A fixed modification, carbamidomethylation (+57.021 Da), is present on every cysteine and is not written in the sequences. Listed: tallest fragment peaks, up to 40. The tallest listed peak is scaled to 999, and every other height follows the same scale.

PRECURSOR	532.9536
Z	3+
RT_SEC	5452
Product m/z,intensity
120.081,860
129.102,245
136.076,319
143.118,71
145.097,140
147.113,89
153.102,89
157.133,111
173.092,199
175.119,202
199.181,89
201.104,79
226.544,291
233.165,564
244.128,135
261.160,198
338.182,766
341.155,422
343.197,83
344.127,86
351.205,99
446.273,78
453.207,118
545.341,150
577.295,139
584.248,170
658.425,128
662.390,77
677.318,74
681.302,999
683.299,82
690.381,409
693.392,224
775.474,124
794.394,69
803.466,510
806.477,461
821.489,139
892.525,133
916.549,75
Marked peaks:
y(1) 175.12
y(2) 338.18
y(3) 453.21
y(4) 584.25
y(5) 681.30
y(5) 2+ 341.16
b(5) 577.30
b(6) 690.38
b(7) 803.47
b(8) 916.55
a(6) 662.39
a(7) 775.47
int(PMD) 344.13
Y immonium 136.08
Top candidate: KGYLDLLIPMDYR
Certainty: near certain
Mods: none; Molecular formula: C74H117N17O20S; Calculated mass: 1595.8382 Da; Intensity explained: 48%

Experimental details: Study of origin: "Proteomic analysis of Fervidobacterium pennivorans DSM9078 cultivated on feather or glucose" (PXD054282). Sampled organism(s): Fervidobacterium pennivorans DSM 9078. Conditions of this sample: strain: DSM 9078; genome: CP003260. Enzyme used for proteolysis: trypsin. Instrument for these spectra: Orbitrap Exploris 480.